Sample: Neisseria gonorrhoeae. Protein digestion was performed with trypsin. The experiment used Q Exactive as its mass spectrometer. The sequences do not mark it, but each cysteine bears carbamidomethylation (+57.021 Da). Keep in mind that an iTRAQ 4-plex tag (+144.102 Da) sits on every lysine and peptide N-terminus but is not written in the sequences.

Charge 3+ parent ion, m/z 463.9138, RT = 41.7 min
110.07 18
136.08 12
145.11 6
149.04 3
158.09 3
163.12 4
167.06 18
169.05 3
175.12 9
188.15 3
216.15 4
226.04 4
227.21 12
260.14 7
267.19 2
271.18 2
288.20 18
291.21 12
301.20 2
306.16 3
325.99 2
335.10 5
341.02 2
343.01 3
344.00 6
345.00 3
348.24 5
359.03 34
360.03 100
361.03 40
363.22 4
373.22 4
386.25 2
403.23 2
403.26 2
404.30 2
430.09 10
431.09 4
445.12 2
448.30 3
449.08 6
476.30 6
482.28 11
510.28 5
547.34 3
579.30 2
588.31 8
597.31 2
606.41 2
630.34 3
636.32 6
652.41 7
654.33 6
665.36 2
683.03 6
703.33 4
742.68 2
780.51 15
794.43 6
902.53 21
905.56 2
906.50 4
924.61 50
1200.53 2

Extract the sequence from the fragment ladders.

Precursor m/z 463.9138, charge 3+, neutral mass 1388.720 Da.

y-ion ladder, read starting at the C-terminus, from H2O plus a proton (19.018):
y1 175.12: +156.10 = R
y2 288.20: +113.08 = L/I
y3 403.23: +115.03 = D
y5 665.36: +262.13 = a gap (could be V + Y, in either order)
Spacing between the final y ion and MH+: 724.37 = a gap, left open

The b series is read from the N-terminus and starts from a proton (1.007):
b1 260.14: +259.13 = D with the terminal +144.10
b2 373.22: +113.08 = L/I
b3 510.28: +137.06 = H
b4 597.31: +87.03 = S
b5 654.33: +57.02 = G

From b 654.33, y 665.36 and the neutral mass: 71.04 = A

These singly charged ions give only part of the sequence: DLHSGA<262.13>DLR. L is written for L/I.

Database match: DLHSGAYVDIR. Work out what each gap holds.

YV accounts for the 262.13 gap (calc. 262.132).
Peptide mass: 1388.717 Da (calculated).

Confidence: 99%
Marked peaks: {"imm. H": 110.07, "imm. Y": 136.08, "intact tag": 145.11, "y1-NH3+": 158.09, "y1+": 175.12, "b1+": 260.14, "y2-NH3+": 271.18, "y2+": 288.20, "b2+": 373.22, "y3+": 403.23, "a3+": 482.28, "b3+": 510.28, "b4-H2O+": 579.30, "b4+": 597.31, "b5-H2O+": 636.32, "b5+": 654.33, "y5+": 665.36}